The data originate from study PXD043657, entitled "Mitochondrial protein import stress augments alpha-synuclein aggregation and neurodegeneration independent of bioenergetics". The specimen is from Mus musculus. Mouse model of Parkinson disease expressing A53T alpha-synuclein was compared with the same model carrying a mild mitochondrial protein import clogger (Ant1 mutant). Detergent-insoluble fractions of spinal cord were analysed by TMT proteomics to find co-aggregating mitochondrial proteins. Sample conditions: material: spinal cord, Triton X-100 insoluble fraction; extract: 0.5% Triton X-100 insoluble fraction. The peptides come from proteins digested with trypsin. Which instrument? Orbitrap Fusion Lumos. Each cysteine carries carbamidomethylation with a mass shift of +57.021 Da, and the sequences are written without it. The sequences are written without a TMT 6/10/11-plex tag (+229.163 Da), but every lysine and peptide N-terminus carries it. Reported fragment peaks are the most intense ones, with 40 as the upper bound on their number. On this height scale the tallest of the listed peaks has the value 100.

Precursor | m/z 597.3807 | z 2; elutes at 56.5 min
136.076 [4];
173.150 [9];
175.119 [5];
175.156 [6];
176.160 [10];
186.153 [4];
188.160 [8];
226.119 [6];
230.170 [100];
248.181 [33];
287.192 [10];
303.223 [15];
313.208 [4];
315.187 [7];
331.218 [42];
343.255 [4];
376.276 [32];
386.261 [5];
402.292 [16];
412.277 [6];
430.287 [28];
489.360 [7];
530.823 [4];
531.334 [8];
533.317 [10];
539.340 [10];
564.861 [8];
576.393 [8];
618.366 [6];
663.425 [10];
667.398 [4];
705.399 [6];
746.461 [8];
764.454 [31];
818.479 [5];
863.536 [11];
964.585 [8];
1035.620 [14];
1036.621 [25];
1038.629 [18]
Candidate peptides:
* TVTSSLK | firm
PTMs: only the fixed ones
Molecular formula: C47[13C]8H98N10[15N]2O16
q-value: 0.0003
Organism: Mus musculus
Observed mass: 1192.747 Da
Identified fragments:
  376.276 y1+
  489.360 y2+
  576.393 y3+
  663.425 y4+
  863.536 y6+
  331.218 b1+
  430.287 b2+
  531.334 b3+
  618.366 b4+
  705.399 b5+
  818.479 b6+
  746.461 y5-H2O+
  412.277 b2-H2O+
  303.223 a1+
  402.292 a2+
  230.170 cleaved tag